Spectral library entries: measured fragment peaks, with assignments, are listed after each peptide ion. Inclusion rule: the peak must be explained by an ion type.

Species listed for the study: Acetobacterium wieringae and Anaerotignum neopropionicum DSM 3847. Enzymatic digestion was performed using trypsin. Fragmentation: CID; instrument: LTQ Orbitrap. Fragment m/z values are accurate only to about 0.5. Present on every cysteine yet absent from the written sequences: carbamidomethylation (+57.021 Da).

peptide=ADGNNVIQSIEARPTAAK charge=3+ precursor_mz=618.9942
[
642.87 / 100 [y12 2+]
835.09 / 39 [y16 2+]
586.71 / 32 [y11 2+]
749.63 / 28 [y14 2+]
692.49 / 22 [y13 2+]
643.51 / 22 [y6]
522.59 / 11 [y10 2+]
553.30 / 8 [b6-H2O]
806.66 / 7 [y15 2+]
455.22 / 6 [b5-NH3]
892.52 / 5 [y17 2+]
478.84 / 3 [y9 2+]
1043.61 / 2 [y10]
340.03 / 2 [b4-H2O]
472.34 / 2 [b5]
]
How sure: near certain

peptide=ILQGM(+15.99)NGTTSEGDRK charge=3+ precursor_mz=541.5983
[
698.77 / 100 [y13 2+]
634.82 / 62 [y12 2+]
460.46 / 29 [y13-H2O 3+ or y13-NH3 3+]
755.43 / 17 [y14 2+]
504.18 / 12 [y14 3+]
227.04 / 6 [b2]
606.29 / 5 [y11 2+]
199.13 / 5 [a2]
475.73 / 3 [y9 2+]
]
How sure: near certain